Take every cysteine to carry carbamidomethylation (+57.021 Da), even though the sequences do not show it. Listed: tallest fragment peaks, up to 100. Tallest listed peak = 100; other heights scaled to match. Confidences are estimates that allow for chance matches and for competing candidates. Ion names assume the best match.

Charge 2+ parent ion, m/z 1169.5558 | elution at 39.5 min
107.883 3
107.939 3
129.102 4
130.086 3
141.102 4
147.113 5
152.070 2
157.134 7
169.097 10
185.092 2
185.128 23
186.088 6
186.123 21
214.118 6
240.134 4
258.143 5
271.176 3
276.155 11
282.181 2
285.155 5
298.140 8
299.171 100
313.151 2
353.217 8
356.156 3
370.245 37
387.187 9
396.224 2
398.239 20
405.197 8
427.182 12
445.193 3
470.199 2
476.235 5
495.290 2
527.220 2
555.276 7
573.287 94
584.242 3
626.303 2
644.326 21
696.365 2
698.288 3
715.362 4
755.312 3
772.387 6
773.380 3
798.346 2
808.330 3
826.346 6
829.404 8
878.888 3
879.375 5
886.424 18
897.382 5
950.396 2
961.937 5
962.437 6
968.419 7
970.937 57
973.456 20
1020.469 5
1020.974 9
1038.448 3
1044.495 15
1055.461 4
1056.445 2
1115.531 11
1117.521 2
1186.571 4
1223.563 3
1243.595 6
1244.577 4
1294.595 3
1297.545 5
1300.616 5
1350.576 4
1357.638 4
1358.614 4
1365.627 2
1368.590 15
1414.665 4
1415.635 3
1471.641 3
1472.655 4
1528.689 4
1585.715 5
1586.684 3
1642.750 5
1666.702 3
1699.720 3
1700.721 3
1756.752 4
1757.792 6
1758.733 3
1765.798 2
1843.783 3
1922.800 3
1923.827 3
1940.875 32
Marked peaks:
147.113 y1 +K
276.155 y2 +E
405.197 y3 +E
476.235 y4 +A
573.287 y5 +P
644.326 y6 +A
715.362 y7 +A
772.387 y8 +G
829.404 y9 +G
886.424 y10 +G
973.456 y11 +S
1044.495 y12 +A
1115.531 y13 +A
1186.571 y14 +A
1243.595 y15 +G
1300.616 y16 +G
1357.638 y17 +G
1414.665 y18 +G
1528.689 y20 +GG
1585.715 y21 +G
1642.750 y22 +G
878.888 y24^2 +GG
1940.875 y26 +PS
970.937 y26^2
1020.469 y27^2 +V
185.128 b2 +LA
299.171 b3 +N
398.239 b4 +V
495.290 b5 +P
696.365 b8 +SGG
1223.563 b17
1294.595 b18 +A
1765.798 b25
129.102 y1-H2O
130.086 y1-NH3
258.143 y2-H2O
387.187 y3-H2O
555.276 y5-H2O
1923.827 y26-NH3
961.937 y26-H2O^2
962.437 y26-NH3^2
157.134 a2
271.176 a3
370.245 a4
141.102 int AP-CO
169.097 int AP
185.092 int PS
186.088 int AN
186.123 int NV-CO
214.118 int NV
240.134 int AAP
285.155 int ANV
298.140 int PAE
356.156 int PSGGG
427.182 int PAEE
1020.974 y27^2+i
Proposed sequence: LANVPSGGGGGGGGGGAAASGGGAAPAEEK - 99%
Mods: none | Calculated monoisotopic mass: 2337.0945 Da | Matched intensity: 81% | Protein match: 60S acidic ribosomal protein P2 (D9Q98_003054, A0A9D4TUK1) | Residues: 62-91 | Neutral mass: 2337.097 Da | Order not shown by the fragments: L1-A2

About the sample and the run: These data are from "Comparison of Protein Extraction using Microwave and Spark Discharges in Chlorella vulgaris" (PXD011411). Biological source: Chlorella vulgaris. Pellets bead-homogenised in TRIS/NaCl/TCEP buffer with CHAPS rinse; acetone precipitation, TCEP reduction, iodoacetamide alkylation, trypsin digestion, C18 stage-tip desalting; nano-LC reversed-phase C18 245 min gradient on Q Exactive, DDA Top10 HCD, label-free. Experimental condition: material: whole cells; treatment: spark discharge; extract: pellet; time: directly processed. The digest was prepared with trypsin. Run on Q Exactive, fragmented with HCD.